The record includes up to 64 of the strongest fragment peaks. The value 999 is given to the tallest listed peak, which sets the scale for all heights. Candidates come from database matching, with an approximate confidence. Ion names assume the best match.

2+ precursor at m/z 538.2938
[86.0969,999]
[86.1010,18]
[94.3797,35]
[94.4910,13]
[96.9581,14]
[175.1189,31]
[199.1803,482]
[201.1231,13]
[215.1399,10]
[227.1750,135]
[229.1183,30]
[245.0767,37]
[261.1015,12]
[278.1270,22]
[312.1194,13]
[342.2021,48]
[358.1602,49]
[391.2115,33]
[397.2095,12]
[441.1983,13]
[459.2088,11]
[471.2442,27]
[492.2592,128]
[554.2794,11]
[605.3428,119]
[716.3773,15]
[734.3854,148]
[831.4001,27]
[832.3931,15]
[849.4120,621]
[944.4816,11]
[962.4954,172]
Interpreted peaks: 175.1189: y1 +R, 278.1270: y2 +C, 391.2115: y3 +L, 492.2592: y4 +T, 605.3428: y5 +L, 734.3854: y6 +E, 849.4120: y7 +D, 962.4954: y8 +L, 227.1750: b2 +IL, 342.2021: b3 +D, 471.2442: b4 +E, 261.1015: y2-NH3, 716.3773: y6-H2O, 831.4001: y7-H2O, 832.3931: y7-NH3, 944.4816: y8-H2O, 199.1803: a2, 201.1231: int LD-CO, 215.1399: int LT, 229.1183: int LD, 245.0767: int DE, 358.1602: int LDE, 459.2088: int DELT, 86.0969: immonium L/I
Top candidate: ILDELTLCR 0.99
Theoretical neutral mass: 1074.5743 Da; Intensity explained: 96%; Order taken from the database: none

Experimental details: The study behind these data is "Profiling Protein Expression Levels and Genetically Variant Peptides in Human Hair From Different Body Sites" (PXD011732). This one is from Homo sapiens. Digested with trypsin. Data were collected with HCD fragmentation on Q Exactive.